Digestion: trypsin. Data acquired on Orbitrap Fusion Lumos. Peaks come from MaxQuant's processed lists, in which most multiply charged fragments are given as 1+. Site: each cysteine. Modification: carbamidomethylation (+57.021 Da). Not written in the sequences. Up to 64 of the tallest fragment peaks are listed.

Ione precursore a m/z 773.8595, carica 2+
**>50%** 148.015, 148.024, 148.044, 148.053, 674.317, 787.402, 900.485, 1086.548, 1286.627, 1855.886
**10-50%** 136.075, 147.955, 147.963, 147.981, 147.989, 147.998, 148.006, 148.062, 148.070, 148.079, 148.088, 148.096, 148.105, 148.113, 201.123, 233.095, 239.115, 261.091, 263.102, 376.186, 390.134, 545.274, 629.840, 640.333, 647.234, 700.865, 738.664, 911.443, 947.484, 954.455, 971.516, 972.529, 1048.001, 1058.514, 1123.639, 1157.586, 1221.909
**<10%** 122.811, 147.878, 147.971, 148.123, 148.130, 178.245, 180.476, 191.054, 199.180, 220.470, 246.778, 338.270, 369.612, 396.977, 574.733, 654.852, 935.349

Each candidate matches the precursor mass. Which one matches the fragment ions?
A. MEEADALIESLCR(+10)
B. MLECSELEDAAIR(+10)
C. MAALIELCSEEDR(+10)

Option A.

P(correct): 0.99
Explained peaks: y11 at 1286.627, y6 at 787.402, y9 at 1086.548, y5 at 674.317, y7 at 900.485, b2 at 261.091, y10 at 1157.586, b3 at 390.134, y8 at 971.516, a2 at 233.095, y4 at 545.274, b6 at 647.234